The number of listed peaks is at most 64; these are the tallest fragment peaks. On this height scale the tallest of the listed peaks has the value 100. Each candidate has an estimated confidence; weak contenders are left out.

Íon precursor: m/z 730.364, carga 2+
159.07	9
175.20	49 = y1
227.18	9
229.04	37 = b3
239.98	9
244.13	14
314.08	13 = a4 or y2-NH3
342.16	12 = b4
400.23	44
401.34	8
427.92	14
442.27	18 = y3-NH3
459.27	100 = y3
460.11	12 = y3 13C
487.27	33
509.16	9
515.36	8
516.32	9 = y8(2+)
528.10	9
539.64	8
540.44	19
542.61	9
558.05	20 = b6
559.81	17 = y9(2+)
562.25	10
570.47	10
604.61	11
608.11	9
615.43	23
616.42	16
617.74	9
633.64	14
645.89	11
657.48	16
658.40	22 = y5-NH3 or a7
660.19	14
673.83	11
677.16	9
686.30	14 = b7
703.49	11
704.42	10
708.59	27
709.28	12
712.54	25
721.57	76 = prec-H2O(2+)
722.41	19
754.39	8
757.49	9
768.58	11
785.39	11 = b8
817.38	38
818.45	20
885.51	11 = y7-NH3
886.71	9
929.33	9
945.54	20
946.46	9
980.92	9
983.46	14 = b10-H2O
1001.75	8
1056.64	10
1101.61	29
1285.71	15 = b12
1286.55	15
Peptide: GGNISEQVTDQRR
ID confidence: very strong, 99%
Modifications: none
Elemental formula: C57H98N22O23
Calculated mass: 1458.7175 Da
Explained intensity: 40%
Cleavages seen: 8 of 12
Neutral mass: 1458.713 Da
Order not shown by the fragments: G1-N3, T9-D10, Q11-R12

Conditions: The sample originates from Methylorubrum extorquens PA1. Conditions of this sample: strain: PA1; material: bacterial cells. Protein digestion was performed with trypsin. Mass spectrometer: Orbitrap Fusion. Fragmentation method: HCD. Fragment masses are of low resolution, good to about 0.5 m/z.